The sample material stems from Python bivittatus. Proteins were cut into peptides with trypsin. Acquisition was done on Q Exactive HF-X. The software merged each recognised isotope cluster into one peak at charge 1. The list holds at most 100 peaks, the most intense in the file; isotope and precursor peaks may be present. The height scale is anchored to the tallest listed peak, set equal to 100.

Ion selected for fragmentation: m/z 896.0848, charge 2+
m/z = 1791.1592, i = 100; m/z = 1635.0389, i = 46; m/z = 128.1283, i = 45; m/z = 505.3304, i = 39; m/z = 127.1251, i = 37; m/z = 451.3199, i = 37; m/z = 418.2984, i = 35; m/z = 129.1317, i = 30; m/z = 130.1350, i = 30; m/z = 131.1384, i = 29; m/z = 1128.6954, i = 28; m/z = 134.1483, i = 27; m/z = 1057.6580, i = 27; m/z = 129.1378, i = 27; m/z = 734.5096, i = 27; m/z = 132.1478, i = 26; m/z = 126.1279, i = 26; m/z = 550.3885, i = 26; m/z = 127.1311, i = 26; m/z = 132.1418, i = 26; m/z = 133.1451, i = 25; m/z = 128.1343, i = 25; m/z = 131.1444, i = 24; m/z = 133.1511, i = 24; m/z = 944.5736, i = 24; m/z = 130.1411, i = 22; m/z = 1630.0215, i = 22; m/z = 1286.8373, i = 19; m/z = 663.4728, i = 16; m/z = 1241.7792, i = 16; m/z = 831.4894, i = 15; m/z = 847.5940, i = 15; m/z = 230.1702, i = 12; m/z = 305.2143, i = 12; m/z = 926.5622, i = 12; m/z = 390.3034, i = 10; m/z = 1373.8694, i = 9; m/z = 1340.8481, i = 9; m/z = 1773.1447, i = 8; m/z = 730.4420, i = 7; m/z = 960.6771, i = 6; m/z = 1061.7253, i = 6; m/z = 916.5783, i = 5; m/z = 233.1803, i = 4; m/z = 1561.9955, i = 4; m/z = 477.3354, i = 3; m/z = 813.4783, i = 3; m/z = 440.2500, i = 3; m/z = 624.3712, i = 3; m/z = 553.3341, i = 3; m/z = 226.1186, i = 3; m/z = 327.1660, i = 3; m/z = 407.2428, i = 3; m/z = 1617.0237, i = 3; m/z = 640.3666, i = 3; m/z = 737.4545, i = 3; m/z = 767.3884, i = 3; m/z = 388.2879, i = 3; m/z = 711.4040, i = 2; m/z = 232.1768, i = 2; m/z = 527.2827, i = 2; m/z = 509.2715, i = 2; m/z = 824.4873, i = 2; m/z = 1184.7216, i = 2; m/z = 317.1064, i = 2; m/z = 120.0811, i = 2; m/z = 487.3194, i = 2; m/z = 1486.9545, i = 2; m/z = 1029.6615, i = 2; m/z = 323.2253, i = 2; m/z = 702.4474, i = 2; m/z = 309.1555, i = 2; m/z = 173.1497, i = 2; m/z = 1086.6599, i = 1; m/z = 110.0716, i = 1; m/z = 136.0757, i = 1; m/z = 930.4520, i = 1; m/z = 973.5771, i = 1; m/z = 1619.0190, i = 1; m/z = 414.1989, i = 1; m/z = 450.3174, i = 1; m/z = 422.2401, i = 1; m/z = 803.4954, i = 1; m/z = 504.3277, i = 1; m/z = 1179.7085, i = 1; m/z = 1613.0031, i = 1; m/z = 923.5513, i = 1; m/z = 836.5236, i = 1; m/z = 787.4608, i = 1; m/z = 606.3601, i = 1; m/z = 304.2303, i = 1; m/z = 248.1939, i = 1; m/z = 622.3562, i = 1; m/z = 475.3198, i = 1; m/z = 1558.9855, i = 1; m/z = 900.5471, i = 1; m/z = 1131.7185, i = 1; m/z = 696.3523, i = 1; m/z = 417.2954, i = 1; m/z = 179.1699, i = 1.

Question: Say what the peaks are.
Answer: 451.3199 y1; 550.3885 y2; 663.4728 y3; 734.5096 y4; 847.5940 y5; 960.6771 y6; 1061.7253 y7; 1286.8373 y9; 1373.8694 y10; 418.2984 b1; 505.3304 b2; 730.4420 b4; 831.4894 b5; 944.5736 b6; 1057.6580 b7; 1128.6954 b8; 1241.7792 b9; 1340.8481 b10; 487.3194 b2-H2O; 813.4783 b5-H2O; 926.5622 b6-H2O; 390.3034 a1; 477.3354 a2; 702.4474 a4; 803.4954 a5; 916.5783 a6; 1029.6615 a7; 1791.1592 precursor; 226.1186 int PQ; 309.1555 int PQT-H2O; 327.1660 int PQT; 414.1989 int SPQT; 440.2500 int PQTL; 553.3341 int PQTLI; 624.3712 int PQTLIA; 305.2143 cleaved tag; 126.1279 reporter ion; 127.1251 reporter ion; 127.1311 reporter ion; 128.1283 reporter ion; 128.1343 reporter ion; 129.1317 reporter ion; 129.1378 reporter ion; 130.1350 reporter ion; 130.1411 reporter ion; 131.1384 reporter ion; 131.1444 reporter ion; 132.1418 reporter ion; 132.1478 reporter ion; 133.1451 reporter ion; 133.1511 reporter ion; 134.1483 reporter ion

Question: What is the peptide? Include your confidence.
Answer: [TMTpro]-LSPQTLIAIVK[TMTpro]
Posterior probability: 0.99